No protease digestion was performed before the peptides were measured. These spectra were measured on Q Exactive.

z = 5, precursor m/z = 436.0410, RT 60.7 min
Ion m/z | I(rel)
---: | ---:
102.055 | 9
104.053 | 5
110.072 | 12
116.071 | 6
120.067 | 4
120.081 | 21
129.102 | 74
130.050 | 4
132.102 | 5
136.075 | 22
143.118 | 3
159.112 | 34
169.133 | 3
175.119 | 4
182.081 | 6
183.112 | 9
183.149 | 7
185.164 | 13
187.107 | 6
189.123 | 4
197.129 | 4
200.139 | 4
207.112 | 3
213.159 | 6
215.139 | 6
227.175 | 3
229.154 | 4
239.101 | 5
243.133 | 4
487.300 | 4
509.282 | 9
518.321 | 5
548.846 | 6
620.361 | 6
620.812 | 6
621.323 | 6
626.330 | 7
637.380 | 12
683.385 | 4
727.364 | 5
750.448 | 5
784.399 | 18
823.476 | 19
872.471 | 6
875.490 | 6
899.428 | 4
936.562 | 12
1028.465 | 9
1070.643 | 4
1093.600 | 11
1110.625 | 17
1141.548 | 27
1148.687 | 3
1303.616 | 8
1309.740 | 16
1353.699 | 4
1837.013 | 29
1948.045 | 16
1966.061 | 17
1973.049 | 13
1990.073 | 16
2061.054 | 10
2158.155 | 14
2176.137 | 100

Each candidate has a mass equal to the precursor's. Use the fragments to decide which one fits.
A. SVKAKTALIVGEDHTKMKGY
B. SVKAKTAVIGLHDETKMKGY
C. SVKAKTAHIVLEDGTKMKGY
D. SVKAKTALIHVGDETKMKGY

SVKAKTAHIVLEDGTKMKGY, choice C. Series b and y, matched ions: 7 for A, 7 for B, 16 for C and 8 for D.

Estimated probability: 0.99
Fragment assignments: 102.055 E immonium, 104.053 M immonium, 110.072 H immonium, 136.075 Y immonium, 159.112 a2, 182.081 y1, 187.107 b2, 239.101 y2, 243.133 y6^3, 518.321 b10^2, 620.812 y11^2, 621.323 y17^3, 626.330 y5, 784.399 y7, 823.476 b8, 899.428 y8, 936.562 b9, 1028.465 y9, 1141.548 y10, 1353.699 y12, 1973.049 y18-NH3, 1990.073 y18